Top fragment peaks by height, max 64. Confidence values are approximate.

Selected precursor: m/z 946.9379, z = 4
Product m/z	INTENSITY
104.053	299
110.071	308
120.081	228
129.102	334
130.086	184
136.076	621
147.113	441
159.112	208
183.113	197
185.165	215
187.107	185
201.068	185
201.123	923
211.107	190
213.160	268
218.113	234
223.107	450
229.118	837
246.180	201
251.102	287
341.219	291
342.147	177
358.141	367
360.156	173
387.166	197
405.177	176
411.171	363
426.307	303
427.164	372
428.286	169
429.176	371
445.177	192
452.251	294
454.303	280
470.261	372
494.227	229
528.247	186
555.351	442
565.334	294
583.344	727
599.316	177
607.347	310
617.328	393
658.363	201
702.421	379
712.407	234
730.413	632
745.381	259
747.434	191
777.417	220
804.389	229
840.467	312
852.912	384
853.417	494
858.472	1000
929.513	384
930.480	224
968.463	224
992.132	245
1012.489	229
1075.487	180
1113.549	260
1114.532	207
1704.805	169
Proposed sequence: EVMSVSYSSTNLEWLHGC[Carbamidomethyl]PPPYHTFEEPTYVK
Confidence in the match: very likely
PTMs: carbamidomethylation on C18
Elemental formula: C172H246N40O53S2
Calculated monoisotopic mass: 3783.7225 Da
Matched intensity: 38%
Backbone bonds with an ion: 9 of 31
Measured neutral mass: 3783.722 Da
Order not fixed by the main ion series: E1-V2, S4-C18, P20-H23, F25-E27, P28-Y30
Marked peaks: 201.123 (a2+); 229.118 (b2+); 136.076 (Y immonium); 853.417 (y14++ isotope); 147.113 (y1+); 852.912 (y14++); 429.176 (b4-H2O+); 129.102 (y1-H2O+); 607.347 (y5+); 110.071 (H immonium); 104.053 (M immonium); 1113.549 (y9+); 1012.489 (y8+); 804.389 (y13++); 120.081 (F immonium); 246.180 (y2+); 211.107 (b2-H2O+); 528.247 (b5-H2O+); 130.086 (y1-NH3+); 342.147 (b3-H2O+); 405.177 (internal MSVS); 360.156 (b3+); 1704.805 (y14+)

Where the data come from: The origin of the sample is Mus musculus. Conditions of this sample: genotype: wild type; material: skeletal muscle; extract: integral membrane fraction (carbonate-extracted); time: adult. Proteolytic enzyme: trypsin.